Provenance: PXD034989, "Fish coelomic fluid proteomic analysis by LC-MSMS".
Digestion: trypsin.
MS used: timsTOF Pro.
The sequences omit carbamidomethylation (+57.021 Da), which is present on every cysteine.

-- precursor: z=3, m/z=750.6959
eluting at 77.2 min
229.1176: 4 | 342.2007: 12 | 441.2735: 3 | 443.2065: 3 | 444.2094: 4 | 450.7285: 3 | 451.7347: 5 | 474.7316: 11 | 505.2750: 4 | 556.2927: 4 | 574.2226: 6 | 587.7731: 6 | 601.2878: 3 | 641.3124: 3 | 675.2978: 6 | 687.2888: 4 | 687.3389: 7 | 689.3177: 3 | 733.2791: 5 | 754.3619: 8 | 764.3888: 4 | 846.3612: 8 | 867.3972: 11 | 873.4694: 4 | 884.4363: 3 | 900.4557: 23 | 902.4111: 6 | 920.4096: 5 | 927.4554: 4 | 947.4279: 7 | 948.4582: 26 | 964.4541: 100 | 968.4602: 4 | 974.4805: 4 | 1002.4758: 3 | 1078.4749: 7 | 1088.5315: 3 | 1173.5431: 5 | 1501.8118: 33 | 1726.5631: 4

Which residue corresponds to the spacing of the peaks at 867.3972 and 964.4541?
Spacing 97.0569 -> proline (P), residue mass 97.0528.

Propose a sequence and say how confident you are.
VEIVDMTDVNGIPSM[+15.9949]QNPFK, probability 99%

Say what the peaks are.
229.1176,b2+
342.2007,b3+
441.2735,b4+
505.2750,y4+
556.2927,b5+
687.3389,b6+
867.3972,y7+
900.4557,y8-CH4SO+
947.4279,y8-NH3+
964.4541,y8+
974.4805,a9+
1002.4758,b9+
1173.5431,b11+

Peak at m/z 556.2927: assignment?
Peak at m/z 556.2927, assigned b5+: the first 5 residues (VEIVD), charge 1+.

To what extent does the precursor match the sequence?
The calculated value is m/z 750.6975, and the resulting error is -2.2 ppm.

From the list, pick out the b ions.
b2, b3, b4, b5, b6, b9 and b11.

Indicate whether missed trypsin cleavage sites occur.
No, none.